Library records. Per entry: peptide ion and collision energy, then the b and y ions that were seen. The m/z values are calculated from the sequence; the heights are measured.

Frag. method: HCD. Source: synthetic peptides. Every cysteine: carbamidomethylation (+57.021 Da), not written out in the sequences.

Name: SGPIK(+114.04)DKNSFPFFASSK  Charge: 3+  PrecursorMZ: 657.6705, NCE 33
145.0608 40 b2
147.1128 60 y1
234.1448 40 y2
242.1135 90 b3
321.1768 100 y3
355.1976 20 b4
392.2054 390 y7^2+
477.7538 30 b8^2+
521.2698 60 b9^2+
539.2824 220 y5
597.3355 30 b5
686.3508 190 y6
712.3624 30 b6
783.4036 999 y7
808.9070 120 y13^2+
865.4490 40 y14^2+
913.9754 60 y15^2+
930.4720 100 y8
1017.5040 70 y9
1041.5323 30 b9
1131.5470 40 y10
1188.6007 50 b10

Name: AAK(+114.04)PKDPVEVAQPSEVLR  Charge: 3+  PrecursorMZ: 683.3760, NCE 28
143.0815 20 b2
350.7030 150 y6^2+
385.2194 180 b3
387.2714 20 y3
461.2613 30 b8^2+
516.3140 10 y4
525.7825 150 b9^2+
575.3168 190 b10^2+
603.3461 50 y5
610.8353 150 b11^2+
662.3670 20 y12^2+
674.8646 70 b12^2+
700.3988 999 y6
725.3940 50 b6
828.4574 240 y7
832.4543 70 y15^2+
899.4945 220 y8
921.5153 70 b8
953.5233 10 y16^2+
998.5629 70 y9
1050.5579 150 b9
1127.6055 80 y10
1149.6262 50 b10
1220.6633 70 b11
1348.7219 40 b12

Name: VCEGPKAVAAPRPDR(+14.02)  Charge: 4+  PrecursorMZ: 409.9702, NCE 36
189.1346 410 y1
260.1064 40 b2
327.6877 80 y5^2+
363.2063 60 y6^2+
365.5525 30 y10^3+
397.9034 80 y11^3+
398.7249 250 y7^2+
401.2143 140 y3
416.9106 240 y12^3+
446.1704 10 b4
448.2591 390 y8^2+
459.9247 60 y13^3+
483.7776 999 y9^2+
513.2683 270 y14^3+
547.8251 420 y10^2+
596.3515 280 y11^2+
624.8622 539 y12^2+
654.3682 10 y5
689.3835 70 y13^2+
725.4053 30 y6
742.3552 10 b7
796.4424 50 y7

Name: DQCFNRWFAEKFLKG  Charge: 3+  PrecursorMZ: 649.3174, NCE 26
204.1343 120 y2
244.0928 460 b2
296.6945 40 y5^2+
317.2183 40 y3
396.7343 70 y7^2+
404.1234 140 b3
411.1716 70 b6^2+
464.2867 60 y4
470.2686 50 y8^2+
504.2112 90 b7^2+
577.7454 60 b8^2+
592.3817 60 y5
641.3588 70 y10^2+
677.7853 30 b10^2+
698.3802 180 y11^2+
721.4243 90 y6
771.9144 390 y12^2+
792.4614 200 y7
821.3359 70 b6
851.9297 999 y13^2+
871.9090 70 b13^2+
939.5298 80 y8
1007.4152 70 b7
1125.6091 30 y9
1354.5634 20 b10

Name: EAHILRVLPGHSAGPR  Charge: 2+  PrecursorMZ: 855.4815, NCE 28
175.1190 130 y1
272.1717 120 y2
329.1932 80 y3
338.1459 310 b3
400.2303 50 y4
451.2299 170 b4
487.2623 60 y5
564.3140 120 b5
612.3540 50 b11^2+
630.3702 90 y12^2+
655.8701 40 b12^2+
686.9122 40 y13^2+
691.3886 30 b13^2+
719.8993 120 b14^2+
720.4152 130 b6
755.4417 80 y14^2+
778.3954 420 y8
790.9603 999 y15^2+
819.4835 90 b7
891.4796 220 y9
932.5676 330 b8
990.5479 260 y10
1086.6418 70 b10
1223.7008 70 b11
1310.7328 40 b12
1381.7699 70 b13

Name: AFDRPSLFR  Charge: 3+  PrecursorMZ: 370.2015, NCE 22
175.1190 10 y1
219.1128 40 b2
322.1874 20 y2
388.2323 150 y6^2+
445.7458 999 y7^2+
519.2800 679 y8^2+
619.3562 30 y5

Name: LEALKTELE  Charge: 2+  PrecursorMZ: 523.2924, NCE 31
148.0604 450 y1
243.1339 899 b2
261.1445 220 y2
314.1711 270 b3
427.2551 60 b4
491.2348 60 y4
555.3501 30 b5
619.3297 330 y5
656.3978 360 b6
732.4138 270 y6
785.4404 350 b7
803.4509 999 y7
898.5244 60 b8
932.4935 300 y8

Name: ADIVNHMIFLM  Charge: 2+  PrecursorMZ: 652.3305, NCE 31
150.0583 739 y1
187.0713 50 b2
263.1424 579 y2
300.1554 110 b3
325.6665 20 b6^2+
391.1867 20 b7^2+
399.2238 20 b4
410.2108 70 y3
447.7287 20 b8^2+
513.2667 20 b5
521.2629 40 b9^2+
650.3256 280 b6
781.3661 649 b7
791.3943 20 y6
894.4502 999 b8
905.4372 30 y7
1041.5186 949 b9
1154.6027 160 b10